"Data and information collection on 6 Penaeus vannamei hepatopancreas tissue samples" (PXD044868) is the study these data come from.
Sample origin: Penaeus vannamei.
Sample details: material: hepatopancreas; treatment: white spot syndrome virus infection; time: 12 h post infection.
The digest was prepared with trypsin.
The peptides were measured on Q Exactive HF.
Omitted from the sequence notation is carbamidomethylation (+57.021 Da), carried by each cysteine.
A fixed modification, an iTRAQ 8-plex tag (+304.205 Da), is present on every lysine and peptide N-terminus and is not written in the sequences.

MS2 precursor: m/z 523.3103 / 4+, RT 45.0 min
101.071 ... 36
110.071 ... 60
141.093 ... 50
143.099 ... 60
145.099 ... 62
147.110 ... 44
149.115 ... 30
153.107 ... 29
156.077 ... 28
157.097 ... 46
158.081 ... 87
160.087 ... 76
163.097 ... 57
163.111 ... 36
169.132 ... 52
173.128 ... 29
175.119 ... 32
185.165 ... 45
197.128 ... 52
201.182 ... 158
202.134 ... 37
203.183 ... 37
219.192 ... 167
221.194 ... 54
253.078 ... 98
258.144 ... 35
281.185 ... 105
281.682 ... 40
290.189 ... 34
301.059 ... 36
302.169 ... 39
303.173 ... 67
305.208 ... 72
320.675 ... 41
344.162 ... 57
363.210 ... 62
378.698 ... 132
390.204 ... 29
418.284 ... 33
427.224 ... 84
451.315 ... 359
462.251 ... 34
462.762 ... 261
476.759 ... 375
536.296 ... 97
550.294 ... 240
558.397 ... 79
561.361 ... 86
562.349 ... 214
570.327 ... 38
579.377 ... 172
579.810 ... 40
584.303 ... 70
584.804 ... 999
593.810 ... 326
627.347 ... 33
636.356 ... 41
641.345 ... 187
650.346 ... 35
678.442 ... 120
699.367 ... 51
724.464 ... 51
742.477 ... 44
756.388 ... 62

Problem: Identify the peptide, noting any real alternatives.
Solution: GAHEGPVFSILVQK, probability 99%

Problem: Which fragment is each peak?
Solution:
101.07 → Q immonium
110.07 → H immonium
169.13 → int. PV-CO
197.13 → int. PV
290.19 → y2^2
305.21 → whole tag
378.70 → b5^2
427.22 → b6^2
451.32 → y1
476.76 → b7^2
550.29 → b8^2
561.36 → y2-H2O
562.35 → y2-NH3
570.33 → b3
579.38 → y2
584.80 → b9-H2O^2
593.81 → b9^2
641.35 → b10-H2O^2
650.35 → b10^2
678.44 → y3
699.37 → b4
756.39 → b5

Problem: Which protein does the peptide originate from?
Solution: Echinoderm microtubule-associated protein-like 1 (C7M84_007343, A0A3R7QC40), residues 526 to 539.

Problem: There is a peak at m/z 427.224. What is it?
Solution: m/z 427.224, ion b6^2, the first 6 residues (GAHEGP), charge 2+.

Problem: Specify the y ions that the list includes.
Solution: y1, y2 and y3.